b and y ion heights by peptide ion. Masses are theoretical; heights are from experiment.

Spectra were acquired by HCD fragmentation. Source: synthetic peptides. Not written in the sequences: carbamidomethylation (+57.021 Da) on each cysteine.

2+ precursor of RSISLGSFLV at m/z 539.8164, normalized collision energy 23
118.086 8 y1+
231.170 18 y2+
351.201 4 b7++
357.224 2 b3+
378.239 2 y3+
424.735 15 b8++
444.257 1 b4+
481.277 20 b9++
557.341 4 b5+
614.362 2 b6+
701.394 17 b7+
848.462 100 b8+
961.547 26 b9+

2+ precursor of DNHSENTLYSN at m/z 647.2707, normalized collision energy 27
133.061 46 y1+
220.093 100 y2+
230.077 2 b2+
349.130 1 b6++
367.136 5 b3+
383.156 32 y3+
399.654 6 b7++
454.168 5 b4+
456.196 9 b8++
496.240 2 y4+
537.728 4 b9++
581.244 5 b10++
583.211 7 b5+
697.254 8 b6+
798.301 27 b7+
911.385 52 b8+
1074.449 34 b9+
1161.481 7 b10+

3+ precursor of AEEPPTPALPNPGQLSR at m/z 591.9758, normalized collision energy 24
201.087 36 b2+
262.151 4 y2+
329.188 75 y6++
330.130 15 b3+
375.235 8 y3+
427.182 4 b4+
434.735 92 y8++
503.294 8 y4+
560.315 16 y5+
657.368 100 y6+
722.899 18 y14++
771.411 12 y7+
793.373 4 b8+
868.464 32 y8+
906.457 16 b9+
1117.552 8 b11+

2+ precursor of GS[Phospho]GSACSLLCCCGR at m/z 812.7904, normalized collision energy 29
175.119 5 y1+
232.140 9 y2+
392.171 13 y3+
552.202 29 y4+
593.235 5 y9++
628.754 3 y10++
712.232 99 y5+
825.316 100 y6+
938.401 44 y7+
1025.432 85 y8+
1185.463 53 y9+
1256.500 19 y10+
1343.532 3 y11+

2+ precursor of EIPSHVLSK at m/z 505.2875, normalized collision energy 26
147.113 1 y1+
234.145 3 y2+
243.134 14 b2+
292.182 1 y5++
347.229 2 y3+
384.224 100 y7++
440.766 3 y8++
446.297 2 y4+
583.356 2 y5+
670.388 4 y6+
767.441 57 y7+

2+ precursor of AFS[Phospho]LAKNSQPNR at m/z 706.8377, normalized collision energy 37
175.119 15 y1+
219.113 10 b2+
289.162 1 y2+
358.178 2 y6++
386.215 46 y3+
422.225 16 y7++
457.744 8 y8++
514.273 17 y4+
601.305 44 y5+
698.327 13 b6+
715.348 100 y6+
843.443 79 y7+
914.480 89 y8+
1027.564 40 y9+

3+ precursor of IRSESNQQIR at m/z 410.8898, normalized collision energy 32
175.119 100 y1+
270.192 28 b2+
288.203 97 y2+
344.175 15 b6++
357.224 12 b3+
408.204 6 b7++
416.262 74 y3+
486.267 53 b4+
544.320 48 y4+
573.299 33 b5+
658.363 7 y5+
687.342 46 b6+
815.401 7 b7+

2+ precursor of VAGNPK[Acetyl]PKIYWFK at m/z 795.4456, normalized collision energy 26
147.113 11 y1+
171.113 18 b2+
228.134 5 b3+
294.181 27 y2+
342.177 27 b4+
480.261 5 y3+
609.336 18 b6+
624.861 100 y9++
643.324 11 y4+
681.882 16 y10++
710.393 51 y11++
745.911 39 y12++
947.567 6 b9+
981.556 60 y7+
1110.631 4 b10+
1151.661 4 y8+
1248.714 61 y9+
1419.778 6 y11+
1443.778 5 b12+

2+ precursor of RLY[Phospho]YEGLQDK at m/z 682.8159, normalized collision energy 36
147.113 44 y1+
262.140 61 y2+
270.192 5 b2+
390.198 14 y3+
403.168 5 b5++
431.678 5 b6++
503.282 5 y4+
513.222 13 b3+
560.304 12 y5+
676.285 20 b4+
805.328 35 b5+
862.349 100 b6+
975.434 71 b7+
1103.492 34 b8+
1218.519 31 b9+

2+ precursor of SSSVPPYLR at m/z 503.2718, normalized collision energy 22
175.071 6 b2+
262.103 7 b3+
323.190 37 y5++
361.172 11 b4+
372.724 2 y6++
548.319 3 y4+
645.372 100 y5+
744.440 3 y6+
831.472 8 y7+

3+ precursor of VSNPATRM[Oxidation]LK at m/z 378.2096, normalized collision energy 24
147.113 1 y1+
187.108 5 b2+
416.739 31 y7++
473.761 29 y8++
517.277 100 y9++
664.381 1 y5+
735.418 2 y6+
832.471 6 y7+